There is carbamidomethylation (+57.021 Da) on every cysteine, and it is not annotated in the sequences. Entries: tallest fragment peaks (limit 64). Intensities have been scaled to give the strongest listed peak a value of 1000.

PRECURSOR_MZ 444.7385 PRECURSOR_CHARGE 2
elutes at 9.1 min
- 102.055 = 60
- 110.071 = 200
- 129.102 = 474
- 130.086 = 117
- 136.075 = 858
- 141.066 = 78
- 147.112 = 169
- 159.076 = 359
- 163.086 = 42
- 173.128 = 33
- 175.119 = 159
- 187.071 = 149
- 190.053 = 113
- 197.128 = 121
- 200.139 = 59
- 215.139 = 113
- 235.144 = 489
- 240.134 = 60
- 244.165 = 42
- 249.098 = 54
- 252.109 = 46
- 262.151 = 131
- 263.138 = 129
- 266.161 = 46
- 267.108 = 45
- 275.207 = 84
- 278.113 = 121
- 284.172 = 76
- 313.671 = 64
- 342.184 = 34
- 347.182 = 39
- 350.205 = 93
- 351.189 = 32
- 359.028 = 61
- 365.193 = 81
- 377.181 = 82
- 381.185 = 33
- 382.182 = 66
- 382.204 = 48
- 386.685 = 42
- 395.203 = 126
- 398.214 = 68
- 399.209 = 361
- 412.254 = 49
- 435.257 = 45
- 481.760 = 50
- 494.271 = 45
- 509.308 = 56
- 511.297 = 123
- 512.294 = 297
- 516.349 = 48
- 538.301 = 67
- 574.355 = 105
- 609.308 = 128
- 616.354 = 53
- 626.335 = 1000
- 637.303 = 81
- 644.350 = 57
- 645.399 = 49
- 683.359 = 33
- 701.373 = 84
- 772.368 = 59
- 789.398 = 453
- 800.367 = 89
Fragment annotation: 110.071 -> immonium H; 136.075 -> immonium Y; 175.119 -> y1; 235.144 -> a2; 262.151 -> y2; 263.138 -> b2; 278.113 -> int YN; 313.671 -> y5++; 365.193 -> int NIH; 377.181 -> b3; 382.182 -> y3-NH3; 395.203 -> y6++; 399.209 -> y3; 512.294 -> y4; 609.308 -> b5-H2O; 626.335 -> y5; 772.368 -> y6-NH3; 789.398 -> y6
Proposed sequence: VYNIHSR [99%]
Chemical formula: C39H61N13O11 | Mass error: +1.2 ppm | Intensity explained: 56% | Bond coverage: 6 of 6 | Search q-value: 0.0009 | Protein's organism: Homo sapiens | Stretches of unproven order: none

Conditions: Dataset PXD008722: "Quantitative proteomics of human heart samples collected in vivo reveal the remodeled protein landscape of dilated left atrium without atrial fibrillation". The sample was sourced from Homo sapiens. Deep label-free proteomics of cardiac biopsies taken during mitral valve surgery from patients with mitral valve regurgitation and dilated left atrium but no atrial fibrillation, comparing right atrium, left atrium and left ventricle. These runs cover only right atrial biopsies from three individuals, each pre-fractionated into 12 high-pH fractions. Conditions of this sample: material: right atrium biopsy; clinical group: mitral valve regurgitation; fraction: 11. Digestion protease: trypsin. Run on Q Exactive, fragmented with HCD.